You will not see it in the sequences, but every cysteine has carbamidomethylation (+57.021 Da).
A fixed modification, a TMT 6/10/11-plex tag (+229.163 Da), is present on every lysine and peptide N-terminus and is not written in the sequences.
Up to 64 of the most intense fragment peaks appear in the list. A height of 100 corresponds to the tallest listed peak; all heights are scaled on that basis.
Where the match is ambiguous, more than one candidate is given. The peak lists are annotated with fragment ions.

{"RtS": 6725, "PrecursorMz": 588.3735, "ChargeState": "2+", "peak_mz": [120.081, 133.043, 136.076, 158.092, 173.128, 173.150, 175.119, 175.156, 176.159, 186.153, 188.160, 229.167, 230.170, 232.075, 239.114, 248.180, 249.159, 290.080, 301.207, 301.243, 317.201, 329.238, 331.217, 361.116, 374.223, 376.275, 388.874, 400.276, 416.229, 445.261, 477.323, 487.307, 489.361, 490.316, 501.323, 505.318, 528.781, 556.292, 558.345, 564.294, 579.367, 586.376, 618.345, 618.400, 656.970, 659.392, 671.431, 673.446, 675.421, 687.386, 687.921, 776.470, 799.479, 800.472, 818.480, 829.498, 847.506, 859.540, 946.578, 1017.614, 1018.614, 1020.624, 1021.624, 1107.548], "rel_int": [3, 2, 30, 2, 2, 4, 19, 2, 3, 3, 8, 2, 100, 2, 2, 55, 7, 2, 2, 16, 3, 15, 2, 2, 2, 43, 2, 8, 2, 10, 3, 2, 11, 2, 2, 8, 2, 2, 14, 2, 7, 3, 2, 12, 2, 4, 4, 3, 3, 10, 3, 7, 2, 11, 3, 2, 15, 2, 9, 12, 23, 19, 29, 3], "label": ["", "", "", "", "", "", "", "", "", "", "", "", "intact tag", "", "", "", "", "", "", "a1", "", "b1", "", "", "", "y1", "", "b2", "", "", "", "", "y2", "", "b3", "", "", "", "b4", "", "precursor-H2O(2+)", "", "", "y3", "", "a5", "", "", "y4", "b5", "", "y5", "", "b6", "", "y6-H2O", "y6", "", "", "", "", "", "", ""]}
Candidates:
1) VATGELK - 0.75
2) VASALEK - 0.25
The fragments do not clearly separate these candidates.

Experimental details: The sample was sourced from Homo sapiens. Experimental condition: material: lung tissue; clinical group: never-smoker lung adenocarcinoma without EGFR or ALK alteration; extract: tryptic peptides, high-pH reversed-phase fraction, global proteome; fraction: 23. The peptides come from proteins digested with trypsin. Data were collected with HCD fragmentation on Q Exactive.